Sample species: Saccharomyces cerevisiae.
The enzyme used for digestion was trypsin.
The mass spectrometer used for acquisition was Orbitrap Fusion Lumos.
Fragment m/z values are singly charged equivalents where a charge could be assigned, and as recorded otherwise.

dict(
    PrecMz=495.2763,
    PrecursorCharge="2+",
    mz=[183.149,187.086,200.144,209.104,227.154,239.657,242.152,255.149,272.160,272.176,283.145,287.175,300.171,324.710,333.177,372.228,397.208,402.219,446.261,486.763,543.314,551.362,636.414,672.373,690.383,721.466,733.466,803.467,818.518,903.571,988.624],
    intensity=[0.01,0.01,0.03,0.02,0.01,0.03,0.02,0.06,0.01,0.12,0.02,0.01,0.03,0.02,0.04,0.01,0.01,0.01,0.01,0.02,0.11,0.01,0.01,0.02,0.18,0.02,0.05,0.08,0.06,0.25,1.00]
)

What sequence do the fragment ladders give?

From precursor m/z 495.2763 and charge 2+, the neutral mass comes to 988.538 Da.

y series, C-terminal residue first, counted from water plus a proton (19.018):
y ion 333.177: +314.159 = a gap that may be K + W (this step gives no order)
y ion 446.261: +113.084 = L/I
y ion 543.314: +97.053 = P
y ion 690.383: +147.069 = F
y ion 803.467: +113.084 = L/I
Whole peptide (MH+) minus the last y ion: 186.08 = W

Sequence with mass gaps: WLFPL<314.159>. L stands for leucine or isoleucine, which have the same mass.

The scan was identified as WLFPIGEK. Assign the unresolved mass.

- GEK: calculated 314.159, observed 314.159
Whole peptide: calculated 988.538 Da, measured 988.538.

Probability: 99%
Assigned peaks: {"y3": 333.177, "y4": 446.261, "y5": 543.314, "y5^2+": 272.160, "y6": 690.383, "y7": 803.467, "b2": 300.171, "y6-18": 672.373, "a2": 272.176, "parent-17^2+": 486.763, "internal PIGE": 397.208}